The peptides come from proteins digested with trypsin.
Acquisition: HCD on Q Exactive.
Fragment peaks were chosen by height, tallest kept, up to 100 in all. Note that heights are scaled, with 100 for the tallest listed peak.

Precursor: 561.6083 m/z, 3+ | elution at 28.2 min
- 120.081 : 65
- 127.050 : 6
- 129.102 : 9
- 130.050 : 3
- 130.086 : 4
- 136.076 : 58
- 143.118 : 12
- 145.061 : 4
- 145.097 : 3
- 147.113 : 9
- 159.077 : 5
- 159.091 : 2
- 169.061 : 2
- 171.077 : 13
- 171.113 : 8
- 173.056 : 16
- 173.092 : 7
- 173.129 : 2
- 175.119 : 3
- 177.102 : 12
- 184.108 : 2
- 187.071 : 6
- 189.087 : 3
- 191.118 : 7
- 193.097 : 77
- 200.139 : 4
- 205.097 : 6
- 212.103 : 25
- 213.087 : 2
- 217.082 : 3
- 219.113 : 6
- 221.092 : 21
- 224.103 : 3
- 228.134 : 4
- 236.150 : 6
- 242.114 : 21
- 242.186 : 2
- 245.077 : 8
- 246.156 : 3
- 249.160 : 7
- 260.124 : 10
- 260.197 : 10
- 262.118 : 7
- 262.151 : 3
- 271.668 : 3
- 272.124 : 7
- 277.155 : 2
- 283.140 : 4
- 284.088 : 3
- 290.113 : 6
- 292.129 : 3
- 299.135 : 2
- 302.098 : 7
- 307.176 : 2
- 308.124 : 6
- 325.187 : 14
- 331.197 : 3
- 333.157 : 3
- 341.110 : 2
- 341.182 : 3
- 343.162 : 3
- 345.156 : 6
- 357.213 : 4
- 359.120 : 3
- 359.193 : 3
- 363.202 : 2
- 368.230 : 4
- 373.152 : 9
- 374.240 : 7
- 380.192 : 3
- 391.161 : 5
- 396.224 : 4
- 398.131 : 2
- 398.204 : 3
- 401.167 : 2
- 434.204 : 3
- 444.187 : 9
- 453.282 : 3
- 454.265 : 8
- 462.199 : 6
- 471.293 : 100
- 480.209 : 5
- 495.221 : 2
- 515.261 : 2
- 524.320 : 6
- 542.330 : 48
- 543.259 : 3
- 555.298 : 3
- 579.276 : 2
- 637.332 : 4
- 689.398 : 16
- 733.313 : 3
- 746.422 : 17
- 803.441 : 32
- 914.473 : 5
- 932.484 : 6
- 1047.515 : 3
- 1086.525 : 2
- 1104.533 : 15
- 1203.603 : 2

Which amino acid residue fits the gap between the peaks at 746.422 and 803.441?
The gap is 57.019, which matches glycine (G), residue mass 57.021.

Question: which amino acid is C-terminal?
Lysine, written K.

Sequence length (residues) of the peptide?
Peptide length = 17 residues.

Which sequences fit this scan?
GYSTAVGDEGGFAPNLK
Estimated probability: 0.99

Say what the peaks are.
{"immonium F": 120.081, "y1-H2O": 129.102, "y1-NH3": 130.086, "immonium Y": 136.076, "internal AV-CO": 143.118, "internal GD-CO": 145.061, "internal TA-CO": 145.097, "y1": 147.113, "internal EG-CO": 159.077, "internal EG-H2O": 169.061, "internal ST-H2O": 171.077, "internal AV": 171.113, "internal GD": 173.056, "internal TA": 173.092, "internal GF-CO": 177.102, "internal PN-CO": 184.108, "internal EG": 187.071, "internal ST": 189.087, "internal FA-CO": 191.118, "a2": 193.097, "internal NL-CO": 200.139, "internal GF": 205.097, "internal PN": 212.103, "internal DE-CO": 217.082, "internal FA": 219.113, "b2": 221.092, "internal NL": 228.134, "y4++": 236.150, "internal STA-H2O": 242.114, "y2-H2O": 242.186, "internal DE": 245.077, "internal STA": 260.124, "y2": 260.197, "internal GGF": 262.118, "y5++": 271.668, "internal VGD": 272.124, "internal APN": 283.140, "internal GDE-H2O": 284.088, "b3-H2O": 290.113, "internal GDE": 302.098, "b3": 308.124, "internal PNL": 325.187, "internal GGFA": 333.157, "internal AVGD": 343.162, "y3-NH3": 357.213, "internal GDEG": 359.120, "internal STAV": 359.193, "y3": 374.240, "b4-H2O": 391.161, "internal APNL": 396.224, "internal VGDE": 401.167, "y4-H2O": 453.282, "y4-NH3": 454.265, "b5-H2O": 462.199, "y4": 471.293, "b5": 480.209, "y5": 542.330, "b6": 579.276, "y6": 689.398, "b8-H2O": 733.313, "y7": 746.422, "y8": 803.441, "y9-H2O": 914.473, "y9": 932.484, "y10": 1047.515, "y11-H2O": 1086.525, "y11": 1104.533, "y12": 1203.603}

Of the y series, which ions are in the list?
y1, y2, y3, y4, y5, y6, y7, y8, y9, y10, y11 and y12.